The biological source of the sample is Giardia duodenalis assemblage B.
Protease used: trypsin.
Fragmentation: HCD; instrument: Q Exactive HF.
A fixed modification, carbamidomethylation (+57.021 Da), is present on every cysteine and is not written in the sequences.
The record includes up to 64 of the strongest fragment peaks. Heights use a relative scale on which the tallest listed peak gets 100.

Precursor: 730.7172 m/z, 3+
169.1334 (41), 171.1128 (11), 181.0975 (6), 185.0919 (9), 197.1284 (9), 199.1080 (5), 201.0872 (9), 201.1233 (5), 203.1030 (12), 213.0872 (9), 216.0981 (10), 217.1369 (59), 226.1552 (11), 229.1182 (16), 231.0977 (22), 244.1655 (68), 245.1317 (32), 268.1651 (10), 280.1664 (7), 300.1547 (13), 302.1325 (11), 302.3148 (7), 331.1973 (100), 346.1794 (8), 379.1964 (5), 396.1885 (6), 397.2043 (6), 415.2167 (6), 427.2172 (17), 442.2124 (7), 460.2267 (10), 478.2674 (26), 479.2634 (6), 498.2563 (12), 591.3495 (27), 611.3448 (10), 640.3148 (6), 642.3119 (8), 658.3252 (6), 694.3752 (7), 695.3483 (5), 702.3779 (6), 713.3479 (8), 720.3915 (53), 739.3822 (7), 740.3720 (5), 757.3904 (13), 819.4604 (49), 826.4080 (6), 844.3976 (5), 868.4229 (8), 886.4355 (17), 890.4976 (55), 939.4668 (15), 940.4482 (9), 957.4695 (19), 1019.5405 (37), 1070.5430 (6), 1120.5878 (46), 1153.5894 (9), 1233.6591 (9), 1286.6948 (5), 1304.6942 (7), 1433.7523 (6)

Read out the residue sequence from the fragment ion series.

The 3+ precursor at m/z 730.7172 corresponds to a neutral mass of 2189.130 Da.

Start at 19.018 (water plus a proton) and follow the y series from the C-terminus:
y2 244.1655: +225.1477 = a gap consistent with K + P
y3 331.1973: +87.0318 = S
y4 478.2674: +147.0701 = F
y5 591.3495: +113.0821 = L/I
y6 720.3915: +129.0420 = E
y7 819.4604: +99.0689 = V
y8 890.4976: +71.0372 = A
y9 1019.5405: +129.0429 = E
y10 1120.5878: +101.0473 = T
y? 1433.7523: +313.1645 = an open gap
Beyond the last y ion, up to the whole peptide (MH+): 756.38 = an open gap

Stepping through the b ions from the N-terminus, beginning from a proton (1.007):
b2 245.1317: +244.1244 = a gap consistent with F + P, or L/I + M
b3 346.1794: +101.0477 = T
b4 460.2267: +114.0473 = N
b6 658.3252: +198.0985 = a gap consistent with P + T
b7 757.3904: +99.0652 = V
b8 886.4355: +129.0451 = E
b9 957.4695: +71.0340 = A

The complement of y 1120.5878 lies 113.09 from b 957.4695: L/I

Reading, N- to C-terminus: [gap 244.1244]TN[gap 198.0985]VEALTEAVELFS[gap 225.1477] (unresolved stretches are given as masses). Each L may be isoleucine.

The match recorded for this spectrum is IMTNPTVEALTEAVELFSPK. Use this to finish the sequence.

- IM: calculated 244.125, observed 244.1244
- PT: calculated 198.100, observed 198.0985
- PK: calculated 225.148, observed 225.1477
Whole peptide: calculated 2189.129 Da, measured 2189.130.

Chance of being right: 99%
Fragment assignments: 244.1655 is y2 +PK, 331.1973 is y3 +S, 478.2674 is y4 +F, 591.3495 is y5 +L, 720.3915 is y6 +E, 819.4604 is y7 +V, 890.4976 is y8 +A, 1019.5405 is y9 +E, 1120.5878 is y10 +T, 1433.7523 is y13 +EAL, 245.1317 is b2 +IM, 346.1794 is b3 +T, 460.2267 is b4 +N, 658.3252 is b6 +PT, 757.3904 is b7 +V, 886.4355 is b8 +E, 957.4695 is b9 +A, 226.1552 is y2-H2O, 702.3779 is y6-H2O, 1286.6948 is y12-H2O, 442.2124 is b4-H2O, 640.3148 is b6-H2O, 739.3822 is b7-H2O, 868.4229 is b8-H2O, 939.4668 is b9-H2O, 940.4482 is b9-NH3, 1153.5894 is b11-H2O, 217.1369 is a2, 171.1128 is int AV, 181.0975 is int PT-H2O, 185.0919 is int SP, 199.1080 is int PT, 201.0872 is int EA, 201.1233 is int TV, 203.1030 is int TE-CO, 213.0872 is int TE-H2O, 216.0981 is int TN, 229.1182 is int VE, 231.0977 is int TE, 300.1547 is int VEA, 302.1325 is int TEA, 415.2167 is int EALT, 427.2172 is int PTVE, 498.2563 is int PTVEA